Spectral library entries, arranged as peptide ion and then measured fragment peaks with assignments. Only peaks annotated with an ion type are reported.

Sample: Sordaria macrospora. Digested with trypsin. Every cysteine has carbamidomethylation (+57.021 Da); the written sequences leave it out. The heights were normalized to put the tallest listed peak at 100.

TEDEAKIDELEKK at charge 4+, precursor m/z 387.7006
{129.102, 100} y1-18
{129.594, 4} y2-17(2+)
{130.086, 9} y1-17
{147.113, 18} y1
{200.139, 11} int. AK
{203.102, 31} a2
{213.087, 5} b2-18
{217.082, 22} int. ED-28
{227.066, 14} int. ED-18
{229.118, 5} int. ID
{231.097, 14} b2
{240.134, 17} int. EK-18
{245.077, 19} int. ED
{257.197, 6} y2-18
{258.145, 4} int. EK
{259.171, 5} y4(2+)
{275.207, 26} y2
{314.687, 9} y5-18(2+)
{328.112, 5} b3-18
{346.121, 3} b3
{358.159, 5} int. IDE
{381.206, 3} y6(2+)
{404.249, 21} y3
{428.249, 6} int. AKID
{437.749, 6} y7(2+)
{501.793, 8} y8(2+)
{517.335, 15} y4
{537.314, 12} y9(2+)
{601.841, 2} y10(2+)
{628.365, 8} y5-18
{646.375, 15} y5
{659.345, 3} y11(2+)
{743.384, 3} y6-18
{761.405, 34} y6
{856.472, 8} y7-18
{874.485, 22} y7
{1002.581, 3} y8
{1184.645, 14} y10-18
Reliability: secure

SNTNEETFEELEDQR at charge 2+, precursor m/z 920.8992
{175.119, 15} y1
{198.088, 4} int. NT-18
{202.082, 31} b2
{216.098, 18} int. NT
{244.094, 13} int. NE
{286.149, 4} y2-17
{303.133, 14} b3
{303.177, 100} y2
{345.140, 5} int. TNE
{399.160, 10} b4-18
{417.174, 4} b4
{418.205, 19} y3
{474.185, 4} int. TNEE
{546.217, 12} b5
{547.249, 36} y4
{658.235, 10} b6-17
{660.334, 37} y5
{759.285, 3} b7-17
{789.373, 39} y6
{900.400, 12} y7-18
{918.414, 65} y7
{1065.483, 63} y8
{1149.507, 5} y9-17
{1166.533, 59} y9
{1167.536, 69} y9+i
{1277.558, 4} y10-18
{1295.578, 47} y10
{1296.582, 49} y10+i
{1406.573, 5} b12-17
{1407.586, 14} y11-17
{1424.603, 13} y11
Reliability: secure

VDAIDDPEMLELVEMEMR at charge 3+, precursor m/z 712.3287
{158.092, 4} y1-17
{175.119, 14} y1
{185.164, 5} int. LV-28
{187.108, 7} a2
{199.108, 2} int. PE-28
{201.123, 4} int. ID-28
{213.158, 2} int. LV
{215.103, 21} b2
{215.138, 6} int. LE-28
{227.103, 12} int. PE
{229.118, 6} int. ID
{243.134, 13} int. LE
{261.090, 5} int. EM
{286.140, 26} b3
{289.133, 4} y2-17
{300.154, 4} int. DAI
{306.159, 35} y2
{342.127, 3} int. DPE
{342.201, 2} int. ELV
{358.143, 14} int. PEM
{371.228, 6} a4
{374.173, 3} int. EML
{399.225, 4} b4
{415.183, 4} int. DAID
{435.201, 13} y3
{457.153, 3} int. DDPE
{471.228, 3} int. PEML
{473.169, 4} int. DPEM
{514.251, 2} b5
{566.242, 46} y4
{600.267, 8} int. PEMLE
{629.275, 10} b6
{677.272, 10} y5-18
{695.285, 100} y5
{794.353, 90} y6
{855.374, 31} b8
{907.438, 56} y7
{968.400, 3} b9-18
{986.412, 35} b9
{1018.453, 8} y17(2+)
{1036.477, 50} y8
{1099.484, 10} b10
{1149.561, 17} y9
{1210.528, 2} b11-18
{1228.535, 13} b11
Reliability: secure

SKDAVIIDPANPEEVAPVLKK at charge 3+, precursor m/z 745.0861
{187.071, 2} int. DA
{199.108, 10} b2-17
{216.134, 12} b2
{227.102, 15} int. PE
{242.187, 7} int. LK
{275.206, 7} y2
{283.140, 18} int. PAN
{284.123, 5} int. DPA
{286.140, 13} int. DAV
{310.213, 2} int. PVL
{313.151, 2} b3-18
{331.163, 7} b3
{342.200, 2} int. IID
{356.144, 11} int. PEE
{388.290, 7} y3
{398.165, 9} int. DPAN
{399.221, 8} int. DAVI
{402.197, 6} b4
{438.306, 5} int. PVLK
{455.210, 4} int. PEEV
{473.269, 7} a5
{501.266, 24} b5
{584.412, 30} y5
{614.352, 22} b6
{655.450, 21} y6
{727.432, 19} b7
{754.521, 23} y7
{842.460, 36} b8
{883.562, 34} y8
{1010.552, 9} b10
{1012.613, 12} y9
{1106.581, 3} b11-18
{1109.655, 100} y10
{1124.592, 25} b11
{1206.665, 5} y11-17
{1223.687, 11} y11
{1391.786, 9} y13
Reliability: secure

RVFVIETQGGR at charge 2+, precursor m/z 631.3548
{112.087, 9} imm(R-17)
{120.081, 2} imm(F)
{157.109, 15} y1-18
{158.092, 10} y1-17
{175.119, 12} y1
{215.114, 3} y2-17
{228.181, 3} a2
{239.150, 5} b2-17
{256.178, 3} b2
{272.135, 9} y3-17
{289.163, 3} y3
{400.193, 2} y4-17
{403.246, 3} b3
{417.222, 2} y4
{474.318, 3} a4
{485.287, 3} b4-17
{502.315, 7} b4
{518.268, 27} y5
{587.405, 5} a5
{615.400, 12} b5
{622.349, 17} parent-18(2+)
{622.841, 100} parent-17(2+)
{647.312, 7} y6
{716.446, 6} a6
{727.409, 4} b6-17
{744.441, 27} b6
{760.394, 11} y7
{827.478, 2} b7-18
{845.482, 8} b7
{859.462, 11} y8
{945.547, 5} a8
{956.515, 2} b8-17
{973.546, 12} b8
{1006.528, 26} y9
{1030.562, 5} b9
{1059.595, 2} a10
{1087.586, 11} b10
{1105.602, 34} y10
Reliability: secure